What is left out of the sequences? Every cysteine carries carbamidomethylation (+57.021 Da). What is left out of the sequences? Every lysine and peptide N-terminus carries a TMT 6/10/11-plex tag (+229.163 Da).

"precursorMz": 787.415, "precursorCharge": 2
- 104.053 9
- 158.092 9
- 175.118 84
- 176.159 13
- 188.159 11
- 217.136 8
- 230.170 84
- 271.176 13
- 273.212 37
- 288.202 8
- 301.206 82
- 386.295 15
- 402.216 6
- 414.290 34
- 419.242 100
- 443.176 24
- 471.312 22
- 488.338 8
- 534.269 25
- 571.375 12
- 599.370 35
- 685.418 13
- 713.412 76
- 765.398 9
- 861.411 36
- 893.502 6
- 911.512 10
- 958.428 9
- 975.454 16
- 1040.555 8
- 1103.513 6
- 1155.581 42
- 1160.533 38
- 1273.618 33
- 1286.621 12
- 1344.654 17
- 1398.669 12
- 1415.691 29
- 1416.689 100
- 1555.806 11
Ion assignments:
y1: 175.118
y2: 288.202
y3: 419.242
y4: 534.269
y7: 861.411
y8: 975.454
y9: 1103.513
y10: 1160.533
y11: 1273.618
b1: 301.206
b2: 414.290
b3: 471.312
b4: 599.370
b5: 713.412
b7: 911.512
b8: 1040.555
b9: 1155.581
b10: 1286.621
y1-NH3: 158.092
y2-NH3: 271.176
y3-NH3: 402.216
y8-NH3: 958.428
b7-H2O: 893.502
a1: 273.212
a2: 386.295
a4: 571.375
a5: 685.418
internal PTED: 443.176
Imm-M: 104.053
cleaved tag: 230.170
Peptide: ALGQNPTEDMIR [0.99]
PTMs: only the fixed ones
Formula: C63[13C]4H113N18[15N]O22S
Theoretical neutral mass: 1572.8133 Da
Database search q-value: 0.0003
Organism: Nematostella vectensis
Precursor neutral mass: 1572.815 Da

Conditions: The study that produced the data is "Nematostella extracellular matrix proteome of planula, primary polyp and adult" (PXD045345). Source species: Nematostella vectensis. The proteins had been digested by trypsin. Spectra from Q Exactive.